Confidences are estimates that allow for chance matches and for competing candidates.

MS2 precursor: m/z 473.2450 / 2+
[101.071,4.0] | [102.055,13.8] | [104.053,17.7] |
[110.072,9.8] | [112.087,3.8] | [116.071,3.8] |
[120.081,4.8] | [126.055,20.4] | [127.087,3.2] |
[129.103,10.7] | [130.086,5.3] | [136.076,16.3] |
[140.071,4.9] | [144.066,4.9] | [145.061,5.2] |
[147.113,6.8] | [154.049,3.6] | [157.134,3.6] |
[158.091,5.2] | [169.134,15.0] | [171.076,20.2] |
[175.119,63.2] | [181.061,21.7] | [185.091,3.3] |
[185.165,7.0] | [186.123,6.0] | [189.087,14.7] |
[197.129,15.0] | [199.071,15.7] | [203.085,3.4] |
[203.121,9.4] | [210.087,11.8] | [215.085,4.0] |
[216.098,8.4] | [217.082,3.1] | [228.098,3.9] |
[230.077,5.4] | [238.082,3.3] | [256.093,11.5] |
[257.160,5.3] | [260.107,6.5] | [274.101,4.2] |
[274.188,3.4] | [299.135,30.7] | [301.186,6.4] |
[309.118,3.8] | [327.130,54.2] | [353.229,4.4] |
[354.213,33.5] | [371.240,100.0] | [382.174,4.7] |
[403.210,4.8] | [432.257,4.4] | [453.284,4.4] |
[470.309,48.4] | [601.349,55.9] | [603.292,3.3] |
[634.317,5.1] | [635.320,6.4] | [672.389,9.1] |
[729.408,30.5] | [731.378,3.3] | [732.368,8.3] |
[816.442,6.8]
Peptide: ESGAMVPVR - confident
Modifications: none
Chemical formula: C39H68N12O13S
Mass error: +0.5 ppm
Intensity explained: 67%
Bond coverage: 8 of 8
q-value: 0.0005
Neutral mass: 944.475 Da
Cleavage: one end was not made by the enzyme
Fragment annotation:
175.119,y1
274.188,y2
371.240,y3
470.309,y4
601.349,y5
672.389,y6
729.408,y7
816.442,y8
217.082,b2
274.101,b3
158.091,y1-NH3
257.160,y2-NH3
353.229,y3-H2O
354.213,y3-NH3
453.284,y4-NH3
199.071,b2-H2O
256.093,b3-H2O
327.130,b4-H2O
102.055,a1
189.087,a2
145.061,internal SG
169.134,internal VP-CO
197.129,internal VP
203.085,internal AM
216.098,internal SGA
260.107,internal GAM
104.053,imm M
112.087,imm R-NH3

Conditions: Species: Arabidopsis thaliana. Sample details: genotype: FER-GFP transgenic; treatment: FER-GFP pull-down. Digested with trypsin. Run on Q Exactive Plus, fragmented with HCD.